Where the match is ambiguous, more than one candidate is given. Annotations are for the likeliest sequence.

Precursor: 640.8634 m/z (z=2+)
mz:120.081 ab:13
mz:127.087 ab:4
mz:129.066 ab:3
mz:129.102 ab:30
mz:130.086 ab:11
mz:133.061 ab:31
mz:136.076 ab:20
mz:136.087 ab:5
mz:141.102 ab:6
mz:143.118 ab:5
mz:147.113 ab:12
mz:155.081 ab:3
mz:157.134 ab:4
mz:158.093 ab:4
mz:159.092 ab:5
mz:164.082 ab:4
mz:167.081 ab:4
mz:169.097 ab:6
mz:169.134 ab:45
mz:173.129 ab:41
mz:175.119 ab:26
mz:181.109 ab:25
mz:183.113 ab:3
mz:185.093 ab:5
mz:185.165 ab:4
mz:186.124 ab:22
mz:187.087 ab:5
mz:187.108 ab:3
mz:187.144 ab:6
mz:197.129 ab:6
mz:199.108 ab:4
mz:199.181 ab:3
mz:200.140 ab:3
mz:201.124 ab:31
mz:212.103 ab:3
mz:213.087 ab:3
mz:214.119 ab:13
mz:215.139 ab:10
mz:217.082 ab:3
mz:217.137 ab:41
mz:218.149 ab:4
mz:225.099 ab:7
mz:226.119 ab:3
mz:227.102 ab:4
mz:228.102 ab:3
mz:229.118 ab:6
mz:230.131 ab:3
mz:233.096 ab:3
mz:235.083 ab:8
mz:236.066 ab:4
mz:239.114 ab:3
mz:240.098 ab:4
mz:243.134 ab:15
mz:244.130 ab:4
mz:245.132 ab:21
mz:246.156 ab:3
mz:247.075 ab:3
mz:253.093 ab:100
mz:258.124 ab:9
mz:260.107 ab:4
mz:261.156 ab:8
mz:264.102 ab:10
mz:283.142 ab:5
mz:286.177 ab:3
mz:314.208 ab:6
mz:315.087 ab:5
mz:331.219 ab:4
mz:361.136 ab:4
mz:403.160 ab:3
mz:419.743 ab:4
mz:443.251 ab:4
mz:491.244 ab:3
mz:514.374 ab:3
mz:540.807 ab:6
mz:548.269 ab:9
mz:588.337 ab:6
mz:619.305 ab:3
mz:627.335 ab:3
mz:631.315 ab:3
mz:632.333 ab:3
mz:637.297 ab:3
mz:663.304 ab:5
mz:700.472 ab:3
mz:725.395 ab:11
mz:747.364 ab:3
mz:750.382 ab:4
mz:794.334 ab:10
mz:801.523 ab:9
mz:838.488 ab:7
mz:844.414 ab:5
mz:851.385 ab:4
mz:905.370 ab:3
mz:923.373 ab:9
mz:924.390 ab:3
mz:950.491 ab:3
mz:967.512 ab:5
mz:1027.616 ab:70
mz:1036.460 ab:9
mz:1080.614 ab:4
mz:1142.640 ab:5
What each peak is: [(147.113, "y(1)"), (218.149, "y(2)"), (588.337, "y(5)"), (725.395, "y(6)"), (838.488, "y(7)"), (419.743, "y(7)(2+)"), (967.512, "y(8)"), (1080.614, "y(9)"), (540.807, "y(9)(2+)"), (201.124, "b(2)"), (314.208, "b(3)"), (443.251, "b(4)"), (950.491, "b(8)"), (129.102, "y(1)-18"), (130.086, "y(1)-17"), (200.140, "y(2)-18"), (183.113, "b(2)-18"), (173.129, "a(2)")]
Peptide call: SLLEIHEQLAK 99%
Modifications: none
Chemical formula: C57H97N15O18
Calculated mass: 1279.7136 Da
Explained intensity: 20%
Bond coverage: 8 of 10
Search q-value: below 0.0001
Protein match: Solute carrier family 12 member 1 (Slc12a1, P55014)
Location: 126-136
Cleavage: one end was not made by the enzyme

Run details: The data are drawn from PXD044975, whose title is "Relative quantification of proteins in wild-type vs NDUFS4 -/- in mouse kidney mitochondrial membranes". organism=Mus musculus. Conditions of this sample: material: kidney mitochondrial membranes; genotype: wild type; health: healthy; time: age 4-5 weeks. Proteins were cut into peptides with trypsin. Instrument: Q Exactive HF; fragmentation: HCD.